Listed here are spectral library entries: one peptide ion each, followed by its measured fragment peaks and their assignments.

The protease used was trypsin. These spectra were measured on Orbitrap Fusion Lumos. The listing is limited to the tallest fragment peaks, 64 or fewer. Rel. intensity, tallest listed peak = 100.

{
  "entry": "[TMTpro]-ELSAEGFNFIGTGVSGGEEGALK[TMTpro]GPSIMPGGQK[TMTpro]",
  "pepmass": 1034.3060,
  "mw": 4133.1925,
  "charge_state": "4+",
  "mass": [120.08, 226.82, 234.12, 262.12, 305.21, 319.14, 388.29, 395.74, 417.73, 434.26, 446.24, 451.32, 461.26, 519.77, 547.34, 567.79, 576.80, 634.37, 636.40, 641.33, 650.33, 674.45, 684.36, 693.42, 705.41, 706.87, 735.39, 740.45, 789.47, 790.47, 805.41, 811.97, 834.45, 854.50, 891.47, 911.05, 918.54, 921.51, 975.08, 978.02, 1028.61, 1028.93, 1038.54, 1040.10, 1046.58, 1104.62, 1119.16, 1132.63, 1133.61, 1152.58, 1161.14, 1196.16, 1204.66, 1218.68, 1271.65, 1275.70, 1282.70, 1299.65, 1361.74, 1412.74, 1470.83, 1472.83, 1473.84, 1618.85],
  "y": [20, 28, 4, 6, 7, 6, 11, 29, 4, 7, 16, 14, 7, 14, 9, 4, 9, 9, 9, 4, 81, 5, 4, 11, 19, 4, 5, 4, 5, 100, 4, 4, 29, 12, 34, 7, 5, 22, 10, 4, 5, 8, 19, 5, 6, 4, 4, 6, 6, 27, 13, 4, 23, 9, 5, 18, 6, 24, 10, 16, 14, 8, 13, 5],
  "label": ["imm(F)", "", "internal FN-CO", "internal FN", "tag ion", "internal GFN", "", "y5^2", "", "b1", "", "y1", "y6^2", "", "b2", "", "", "b3", "y3", "", "", "internal GALK[TMTpro]", "", "y4", "b4", "", "", "", "", "y5", "", "", "b5", "y11^2", "b6", "y12^2", "", "y6", "y14^2", "", "", "", "b7", "", "", "", "", "y17^2", "", "b8", "y18^2", "", "y19^2", "y9", "a9", "y10", "y21^2", "b9", "y23^2", "b10", "", "", "", ""]
}
How sure: 99%

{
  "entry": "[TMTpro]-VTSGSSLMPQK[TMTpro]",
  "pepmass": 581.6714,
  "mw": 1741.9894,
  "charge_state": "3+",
  "mass": [110.07, 208.11, 226.12, 226.82, 230.17, 233.18, 278.67, 281.68, 287.68, 305.21, 316.19, 323.23, 330.21, 338.72, 359.71, 375.23, 388.29, 394.22, 397.74, 403.22, 404.28, 418.30, 439.26, 441.28, 451.32, 453.26, 469.29, 469.79, 501.29, 505.33, 517.37, 562.35, 579.38, 583.85, 592.36, 630.41, 631.41, 635.33, 641.40, 649.38, 675.43, 676.43, 707.42, 708.42, 716.50, 718.41, 736.42, 743.49, 744.49, 775.50, 794.97, 795.46, 804.43, 805.44, 807.48, 823.45, 863.51, 864.51, 890.52, 908.54, 918.52, 936.53, 1001.56, 1067.57],
  "y": [31, 5, 7, 28, 13, 4, 9, 7, 4, 24, 14, 11, 10, 56, 9, 21, 11, 15, 17, 9, 19, 13, 10, 10, 77, 11, 10, 26, 7, 14, 12, 16, 31, 5, 9, 10, 38, 10, 4, 14, 5, 100, 5, 13, 7, 17, 15, 11, 32, 14, 6, 9, 4, 63, 9, 59, 5, 20, 4, 8, 13, 30, 6, 7],
  "label": ["", "", "internal PQ", "", "", "", "", "y2-NH3^2", "", "tag ion", "", "", "y3-NH3^2", "y3^2", "", "", "", "", "", "", "b1", "", "", "", "y1", "", "", "", "", "b2", "", "y2-NH3", "y2", "", "b3", "", "", "", "", "b4", "", "y3", "", "", "", "b5-H2O", "b5", "", "", "", "", "", "", "b6-H2O", "y4", "b6", "", "", "", "a7", "b7-H2O", "b7", "", "b8"]
}
How sure: 99%